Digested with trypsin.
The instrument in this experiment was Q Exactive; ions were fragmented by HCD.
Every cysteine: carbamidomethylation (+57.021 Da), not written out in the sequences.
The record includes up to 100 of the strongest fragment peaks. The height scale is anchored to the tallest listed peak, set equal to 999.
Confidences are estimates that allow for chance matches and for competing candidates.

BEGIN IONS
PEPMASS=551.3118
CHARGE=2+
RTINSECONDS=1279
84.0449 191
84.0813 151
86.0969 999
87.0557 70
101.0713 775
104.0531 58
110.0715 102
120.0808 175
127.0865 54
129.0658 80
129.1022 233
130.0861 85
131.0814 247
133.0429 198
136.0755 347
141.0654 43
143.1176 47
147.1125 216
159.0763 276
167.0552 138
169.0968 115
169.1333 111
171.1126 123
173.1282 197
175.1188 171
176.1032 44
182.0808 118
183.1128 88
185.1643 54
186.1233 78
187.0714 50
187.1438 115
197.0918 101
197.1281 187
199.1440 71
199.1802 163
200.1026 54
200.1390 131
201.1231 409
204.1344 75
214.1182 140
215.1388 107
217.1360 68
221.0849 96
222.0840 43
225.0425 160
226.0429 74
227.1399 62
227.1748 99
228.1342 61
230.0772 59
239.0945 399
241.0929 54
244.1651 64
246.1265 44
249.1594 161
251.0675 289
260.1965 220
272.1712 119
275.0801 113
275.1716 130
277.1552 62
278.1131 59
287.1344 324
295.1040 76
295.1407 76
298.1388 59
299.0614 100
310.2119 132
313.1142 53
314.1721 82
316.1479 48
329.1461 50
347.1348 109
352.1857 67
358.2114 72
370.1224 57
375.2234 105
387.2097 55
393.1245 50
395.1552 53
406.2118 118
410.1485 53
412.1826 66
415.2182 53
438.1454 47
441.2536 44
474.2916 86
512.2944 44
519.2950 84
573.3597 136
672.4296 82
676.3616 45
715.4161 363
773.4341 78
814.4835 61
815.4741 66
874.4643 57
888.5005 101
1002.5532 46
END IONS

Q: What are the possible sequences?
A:
- VNDTVVVDIK	0.99

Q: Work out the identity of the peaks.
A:
ion	m/z
immonium L/I	86.0969
y1-H2O	129.1022
y2	260.1965
y1	147.1125
immonium K-NH3	84.0813
b2	214.1182
y5	573.3597
y3	375.2234
b2-NH3	197.0918
y8	888.5005
y4	474.2916
y1-NH3	130.0861
y6	672.4296
a2	186.1233
immonium N	87.0557
b4-H2O	412.1826
b3	329.1461
y9	1002.5532

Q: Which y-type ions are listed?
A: y1, y2, y3, y4, y5, y6, y8 and y9.